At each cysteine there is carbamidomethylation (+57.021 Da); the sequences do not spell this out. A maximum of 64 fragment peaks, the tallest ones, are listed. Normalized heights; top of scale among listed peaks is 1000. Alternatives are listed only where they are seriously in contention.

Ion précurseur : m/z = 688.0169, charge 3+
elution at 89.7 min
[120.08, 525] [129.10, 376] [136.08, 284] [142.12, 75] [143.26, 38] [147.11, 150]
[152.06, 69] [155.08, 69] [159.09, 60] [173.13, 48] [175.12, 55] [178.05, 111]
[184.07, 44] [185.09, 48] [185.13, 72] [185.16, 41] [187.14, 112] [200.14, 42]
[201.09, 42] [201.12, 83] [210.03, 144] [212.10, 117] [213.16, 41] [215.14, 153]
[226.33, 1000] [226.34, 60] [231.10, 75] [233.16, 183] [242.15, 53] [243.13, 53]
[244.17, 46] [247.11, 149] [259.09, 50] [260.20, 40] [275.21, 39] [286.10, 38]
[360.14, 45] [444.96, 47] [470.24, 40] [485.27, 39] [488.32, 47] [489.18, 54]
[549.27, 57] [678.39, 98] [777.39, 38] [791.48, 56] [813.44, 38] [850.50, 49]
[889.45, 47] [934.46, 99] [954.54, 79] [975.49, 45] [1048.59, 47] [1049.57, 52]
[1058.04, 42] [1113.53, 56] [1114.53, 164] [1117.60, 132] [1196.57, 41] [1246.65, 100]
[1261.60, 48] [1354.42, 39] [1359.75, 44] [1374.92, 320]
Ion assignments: y1 = 147.11, y2 = 275.21, y5 = 678.39, y6 = 791.48, y7 = 954.54, y8 = 1117.60, y9 = 1246.65, b2 = 215.14, y1-H2O = 129.10, a2 = 187.14, int. TEE = 360.14, int. TEEE = 489.18, imm(F) = 120.08, imm(Y) = 136.08
Putative IDs:
1. ITTEEEIEYYIQQFKK | 99%
PTMs: none | Molecular formula: C95H144N20O31 | Monoisotopic mass: 2061.0306 Da | Precursor error: -0.9 ppm | Backbone bonds with an ion: 8 of 15 | Source protein: Bifunctional epoxide hydrolase 2 (Ephx2, P80299) | Position in protein: 440-455

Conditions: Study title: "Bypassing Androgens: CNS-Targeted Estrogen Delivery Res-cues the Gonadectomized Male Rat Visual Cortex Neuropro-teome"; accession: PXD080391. This sample is of Rattus norvegicus origin. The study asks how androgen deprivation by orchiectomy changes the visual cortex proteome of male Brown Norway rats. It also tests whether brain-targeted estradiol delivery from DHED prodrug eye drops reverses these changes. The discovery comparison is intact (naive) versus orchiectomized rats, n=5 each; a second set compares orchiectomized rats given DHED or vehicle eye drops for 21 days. Sample details: strain: Brown Norway; material: visual cortex. Proteolysis: trypsin. Data acquired on Orbitrap Exploris 480.